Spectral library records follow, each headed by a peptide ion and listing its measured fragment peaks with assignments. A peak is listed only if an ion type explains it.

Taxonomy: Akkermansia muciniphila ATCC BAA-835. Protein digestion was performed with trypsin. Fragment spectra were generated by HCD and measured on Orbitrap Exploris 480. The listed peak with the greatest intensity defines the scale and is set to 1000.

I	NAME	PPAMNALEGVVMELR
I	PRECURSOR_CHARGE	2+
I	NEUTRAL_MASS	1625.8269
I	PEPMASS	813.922
# m/z	intensidade	atribuição
104.0528	56	immonium M
141.1021	137	internal PA-CO
158.0922	39	y1-NH3
167.1178	85	a2
169.0970	288	internal PA
175.1189	297	y1
195.1127	156	b2
266.1498	323	b3
271.1764	75	y2-NH3
288.2029	598	y2
300.1371	119	internal PAM
317.1272	78	internal AMN
369.1979	149	a4
388.1645	48	internal AMNA
397.1930	293	b4
417.2449	80	y3
485.2179	180	internal PAMNA
494.2063	186	b5-NH3
511.2337	184	b5
531.2599	54	y4-NH3
548.2866	171	y4
554.2756	151	a6
565.2436	97	b6-NH3
582.2706	233	b6
598.3013	82	internal PAMNAL
647.3542	281	y5
667.3605	81	a7
678.3257	38	b7-NH3
695.3546	203	b7
746.4224	106	y6
756.3888	52	y14-H2O++
756.8840	124	y14-NH3++
765.3941	1000	y14++
803.4445	900	y7
804.9146	164	precursor-H2O++
805.4104	260	precursor-NH3++
824.3970	226	b8
881.4200	76	b9
914.4773	47	y8-H2O
932.4872	924	y8
980.4867	176	b10
1045.5715	843	y9
1079.5542	173	b11
1116.6079	563	y10
1210.5967	63	b12
1213.6226	55	y11-NH3
1230.6514	663	y11
1339.6401	175	b13
1361.6927	409	y12
1432.7303	367	y13
1529.7819	299	y14
$$$$
Assignment confidence: confident, 99%

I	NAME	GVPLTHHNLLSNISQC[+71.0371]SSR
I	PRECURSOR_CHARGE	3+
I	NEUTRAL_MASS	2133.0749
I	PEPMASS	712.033
# m/z	intensidade	atribuição
110.0711	66	immonium H
129.1021	608	a2
157.0968	107	b2
183.1488	96	internal PL-CO
211.1439	56	internal PL
312.1912	42	internal PLT
349.1837	77	y3
428.7251	52	b8++
485.2670	151	b9++
523.2284	199	y4
541.8065	96	b10++
586.3093	54	internal PLTHH
642.3455	94	b12++
651.2874	213	y5
660.0002	44	y17+++
700.3524	79	internal PLTHHN
738.3193	1000	y6
742.4060	49	b7
765.3784	59	y13++
833.9081	55	y14++
851.4035	193	y7
875.9223	41	y15-NH3++
884.4328	85	y15++
940.9720	57	y16++
965.4468	190	y8
980.9918	130	y17-NH3++
989.5000	532	y17++
1035.4503	64	y9-NH3
1052.4788	465	y9
1165.5645	145	y10
1392.6971	61	y12
1529.7440	43	y13
$$$$
Assignment confidence: probable, 90%